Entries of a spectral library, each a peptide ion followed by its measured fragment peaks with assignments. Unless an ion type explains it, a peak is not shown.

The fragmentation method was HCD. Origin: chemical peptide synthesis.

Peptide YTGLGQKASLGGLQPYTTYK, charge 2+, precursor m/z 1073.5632
<pre>
  129.10=21.8 [y1-H2O]
  130.09=5.3 [y1-NH3]
  136.08=12.8 [immonium Y]
  147.11=13.1 [y1]
  233.13=10.5 [int(PY-CO)]
  237.12=10.2 [a2]
  247.11=5.0 [b2-H2O]
  261.12=11.8 [int(PY)]
  265.12=9.2 [b2]
  299.17=5.0 [int(LGQ)]
  304.13=20.0 [b3-H2O]
  310.18=23.4 [y2]
  322.14=13.3 [b3]
  344.16=10.1 [int(PYT-H2O)]
  356.19=8.2 [int(GLGQ)]
  362.17=9.6 [int(PYT)]
  407.23=11.6 [a4]
  411.22=24.3 [y3]
  435.22=9.6 [b4]
  463.22=5.9 [int(PYTT)]
  512.27=28.2 [y4]
  620.31=8.3 [b6]
  675.34=8.4 [y5]
  730.39=5.3 [b7-H2O]
  748.40=7.7 [b7]
  754.38=9.6 [y6-H2O]
  772.39=100.0 [y6]
  801.43=10.2 [b8-H2O]
  802.42=6.0 [b8-NH3]
  819.43=21.7 [b8]
  882.44=5.0 [y7-H2O]
  883.42=12.5 [y7-NH3]
  900.45=6.7 [y7]
  906.47=10.2 [b9]
  941.51=9.7 [y18++]
  1001.54=6.3 [b10-H2O]
  1019.55=8.4 [b10]
  1064.55=7.0 [prec-H2O++]
  1065.05=14.1 [prec-NH3++]
  1070.56=9.3 [y9]
  1127.57=27.1 [y10]
  1240.67=9.9 [y11]
  1246.68=11.5 [b13]
  1327.69=27.0 [y12]
  1356.73=4.9 [b14-H2O]
  1357.71=5.8 [b14-NH3]
  1374.74=27.4 [b14]
  1398.73=23.0 [y13]
  1526.83=12.0 [y14]
</pre>
Est. probability: 0.99

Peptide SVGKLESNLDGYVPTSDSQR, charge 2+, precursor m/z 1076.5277
<pre>
  159.11=16.0 [a2]
  175.12=21.3 [y1]
  186.12=64.1 [int(GK)]
  187.11=9.9 [b2]
  390.21=63.0 [y3]
  467.30=10.4 [b5-H2O]
  485.31=18.3 [b5]
  773.34=12.2 [y7-NH3]
  790.37=100.0 [y7]
  889.44=19.6 [y8]
  1109.52=77.1 [y10]
  1206.53=8.9 [y11-H2O]
  1224.55=34.2 [y11]
  1337.63=12.3 [y12]
  1667.76=12.5 [y15]
</pre>
Est. probability: 0.99

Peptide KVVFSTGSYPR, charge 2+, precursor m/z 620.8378
<pre>
  228.17=21.4 [b2]
  327.24=17.7 [b3]
  348.15=9.3 [int(SYP)]
  474.31=8.0 [b4]
  579.29=11.1 [y5]
  611.83=8.9 [prec-H2O++]
  612.33=24.1 [prec-NH3++]
  680.34=12.4 [y6]
  767.37=35.6 [y7]
  914.44=54.4 [y8]
  1013.50=100.0 [y9]
  1112.58=33.6 [y10]
</pre>
Est. probability: 0.99